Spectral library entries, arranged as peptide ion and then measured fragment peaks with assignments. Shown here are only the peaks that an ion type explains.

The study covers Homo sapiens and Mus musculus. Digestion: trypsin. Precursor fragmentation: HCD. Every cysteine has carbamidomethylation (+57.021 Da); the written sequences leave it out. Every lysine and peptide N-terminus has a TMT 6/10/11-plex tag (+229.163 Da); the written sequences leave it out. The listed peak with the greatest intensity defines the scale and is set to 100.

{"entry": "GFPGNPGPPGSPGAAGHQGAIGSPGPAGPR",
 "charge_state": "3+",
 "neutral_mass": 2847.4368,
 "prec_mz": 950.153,
 "mz_array": [110.071,155.081,167.092,195.087,226.118,230.169,252.133,255.146,266.125,269.124,287.191,312.167,339.166,394.183,406.265,434.259,491.234,493.243,588.333,634.328,651.356,674.381,702.376,738.384,795.409,799.425,827.925,839.424,856.449,908.492,979.528,996.999,997.505,1036.551,1147.586,1164.605,1194.606,1358.691,1359.691,1429.727,1654.843,1895.933],
 "intensity_array": [16,10,6,10,6,25,6,5,6,10,22,5,12,6,28,56,6,6,17,11,23,21,100,5,32,7,5,7,44,17,13,8,11,54,12,33,11,10,11,6,16,6],
 "ion": ["Imm-H","internal PG","internal GH-CO","internal GH","internal PGA","whole tag","internal PGP","y(2)-NH3","internal HQ","internal PGN","b(1)","y(3)-NH3","internal PPGS","internal AGHQ","a(2)","b(2)","internal PGAAGH","internal PGPPGS","b(4)","y(7)-NH3","y(7)","a(5)","b(5)","y(8)","y(9)","b(6)","y(19)++","b(7)-NH3","b(7)","y(10)","y(11)","y(23)++","y(23)++ isotope","y(12)","y(13)-NH3","y(13)","b(11)","y(15)","y(15) isotope","y(16)","y(19)","y(22)"]}
Est. probability: 0.99

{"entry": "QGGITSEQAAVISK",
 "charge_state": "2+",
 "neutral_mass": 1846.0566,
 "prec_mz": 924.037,
 "mz_array": [201.123,230.169,330.233,358.228,376.275,415.248,463.307,472.271,557.358,576.390,585.354,675.457,686.403,746.492,773.434,817.529,902.480,915.528,916.025,1030.535,1031.534,1101.577,1172.608,1271.684],
 "intensity_array": [11,100,16,29,28,12,35,23,9,24,22,13,17,8,6,5,13,9,14,11,11,9,13,7],
 "ion": ["internal IS","whole tag","a(1)","b(1)","y(1)","b(2)","y(2)","b(3)","a(4)","y(3)","b(4)","y(4)","b(5)","y(5)","b(6)","y(6)","b(7)","precursor-NH3++","precursor-NH3++ isotope","b(8)","b(8) isotope","b(9)","b(10)","b(11)"]}
Est. probability: 0.99

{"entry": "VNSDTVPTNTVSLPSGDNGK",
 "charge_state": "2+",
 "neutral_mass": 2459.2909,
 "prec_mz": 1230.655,
 "mz_array": [230.170,301.244,329.238,376.276,414.200,433.297,443.281,530.314,547.340,645.340,662.371,702.362,718.393,719.393,728.378,746.386,817.457,827.444,845.454,885.466,903.471,1016.558,1017.566,1103.587,1157.588,1202.654,1427.723],
 "intensity_array": [79,15,27,13,7,21,18,14,43,74,6,11,14,14,15,77,22,12,64,9,100,11,13,18,7,6,6],
 "ion": ["whole tag","a(1)","b(1)","y(1)","internal PTNT","y(2)","b(2)","b(3)","y(3)","b(4)","y(4)","y(5)-NH3","a(5)","y(5)","b(5)-H2O","b(5)","a(6)","b(6)-H2O","b(6)","y(7)-H2O","y(7)","y(8)","y(8) isotope","y(9)","b(9)","y(10)","b(12)-NH3"]}
Est. probability: 0.99

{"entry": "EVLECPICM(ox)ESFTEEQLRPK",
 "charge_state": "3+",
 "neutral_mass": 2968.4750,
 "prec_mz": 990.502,
 "mz_array": [133.042,230.170,331.219,359.213,376.276,435.791,458.285,473.330,500.315,700.412,732.402,860.444,1070.583],
 "intensity_array": [7,100,12,31,22,9,29,27,9,38,11,31,14],
 "ion": ["Imm-C(cam)","whole tag","a(1)","b(1)","y(1)","y(5)++","b(2)","y(2)","y(6)++","b(4)","y(10)++","b(5)","b(7)"]}
Est. probability: 0.99

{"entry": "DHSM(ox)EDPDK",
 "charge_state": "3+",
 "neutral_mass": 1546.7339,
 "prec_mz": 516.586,
 "mz_array": [110.071,230.170,241.630,276.141,285.147,294.680,345.196,349.659,358.663,376.276,454.260,480.696,482.256,491.302,569.289,588.355],
 "intensity_array": [21,100,11,26,23,21,25,16,9,61,9,9,24,29,13,73],
 "ion": ["Imm-H","whole tag","b(2)++","b(3)-H2O++","b(3)++","y(3)++","b(1)","b(4)-H2O++","b(4)++","y(1)","a(2)","b(6)++","b(2)","y(2)","b(3)","y(3)"]}
Est. probability: 0.99

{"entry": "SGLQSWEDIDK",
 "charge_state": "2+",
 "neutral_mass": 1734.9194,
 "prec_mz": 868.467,
 "mz_array": [230.170,317.202,374.223,376.276,459.312,487.308,491.303,604.388,615.367,702.401,719.411,848.453,859.963,1017.525,1018.527,1034.528,1121.565,1132.559,1360.669],
 "intensity_array": [100,12,14,82,17,26,16,22,26,15,14,6,28,8,9,4,9,15,7],
 "ion": ["whole tag","b(1)","b(2)","y(1)","a(3)","b(3)","y(2)","y(3)","b(4)","b(5)","y(4)","y(5)","precursor-NH3++","b(7)","b(7) isotope","y(6)","y(7)","b(8)","b(10)"]}
Est. probability: 0.99